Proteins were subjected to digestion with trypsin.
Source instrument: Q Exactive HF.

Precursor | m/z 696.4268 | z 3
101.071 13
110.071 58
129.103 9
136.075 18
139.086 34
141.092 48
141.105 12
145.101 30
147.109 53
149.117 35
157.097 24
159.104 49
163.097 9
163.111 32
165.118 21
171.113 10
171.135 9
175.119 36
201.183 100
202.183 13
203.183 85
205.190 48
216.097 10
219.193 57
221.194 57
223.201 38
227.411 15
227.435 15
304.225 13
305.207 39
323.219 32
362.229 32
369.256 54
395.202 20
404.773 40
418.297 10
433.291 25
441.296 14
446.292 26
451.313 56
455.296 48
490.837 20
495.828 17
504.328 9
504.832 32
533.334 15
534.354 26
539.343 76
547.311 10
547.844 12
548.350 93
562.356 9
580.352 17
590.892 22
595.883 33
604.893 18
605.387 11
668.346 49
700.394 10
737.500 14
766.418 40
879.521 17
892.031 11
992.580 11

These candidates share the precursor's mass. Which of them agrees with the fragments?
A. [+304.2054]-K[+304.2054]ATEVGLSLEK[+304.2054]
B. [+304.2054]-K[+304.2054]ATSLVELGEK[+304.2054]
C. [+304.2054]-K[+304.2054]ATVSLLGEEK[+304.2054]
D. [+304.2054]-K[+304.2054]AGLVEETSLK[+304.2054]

Best fit: C
Per candidate, the matched b and y ions number 6 for A, 8 for B, 11 for C and 5 for D.

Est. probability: 0.99
Peaks accounted for:
- y_1, 451.313
- y_2, 580.352
- y_4, 766.418
- y_6, 992.580
- b_1, 737.500
- b_1^2, 369.256
- b_2^2, 404.773
- b_3^2, 455.296
- b_4^2, 504.832
- b_5^2, 548.350
- b_6^2, 604.893
- b_3-18^2, 446.292
- b_4-18^2, 495.828
- b_5-18^2, 539.343
- b_6-18^2, 595.883
- cleaved tag, 305.207